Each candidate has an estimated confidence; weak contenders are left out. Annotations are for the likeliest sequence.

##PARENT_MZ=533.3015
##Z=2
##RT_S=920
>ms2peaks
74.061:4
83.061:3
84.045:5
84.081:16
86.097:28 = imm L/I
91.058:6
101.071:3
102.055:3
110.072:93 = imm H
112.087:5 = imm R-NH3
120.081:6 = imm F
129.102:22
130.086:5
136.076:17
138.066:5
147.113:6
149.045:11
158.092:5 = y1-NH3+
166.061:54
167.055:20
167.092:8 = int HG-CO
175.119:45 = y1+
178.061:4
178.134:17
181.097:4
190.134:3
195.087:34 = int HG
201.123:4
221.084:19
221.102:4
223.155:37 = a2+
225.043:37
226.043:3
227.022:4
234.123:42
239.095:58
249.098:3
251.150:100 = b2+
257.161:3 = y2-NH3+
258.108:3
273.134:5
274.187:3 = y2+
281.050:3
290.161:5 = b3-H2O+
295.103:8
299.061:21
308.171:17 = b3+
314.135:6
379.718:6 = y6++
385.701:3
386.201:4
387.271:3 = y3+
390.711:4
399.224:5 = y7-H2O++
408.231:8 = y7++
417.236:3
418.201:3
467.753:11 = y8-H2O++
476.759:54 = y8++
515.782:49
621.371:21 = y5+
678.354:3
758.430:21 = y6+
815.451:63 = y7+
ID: LHGHSFLVR
ID confidence: 99%
Calculated mass: 1064.5879 Da
Mass error: +0.5 ppm
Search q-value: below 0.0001
Protein: 6-carboxy-5,6,7,8-tetrahydropterin synthase (VSAL_I1330, B6EKD1)
Location: 29-37
Species: Aliivibrio salmonicida
Order not shown by the fragments: S5-F6

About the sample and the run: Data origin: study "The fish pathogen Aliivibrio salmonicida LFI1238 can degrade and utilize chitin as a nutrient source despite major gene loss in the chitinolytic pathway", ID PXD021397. The sample was sourced from Aliivibrio salmonicida LFI1238. The sample: strain: LFI1238; medium: minimal medium with 1% beta-chitin as sole carbon source; time: mid-exponential phase. Digestion protease: trypsin. Which instrument and fragmentation? Q Exactive and HCD.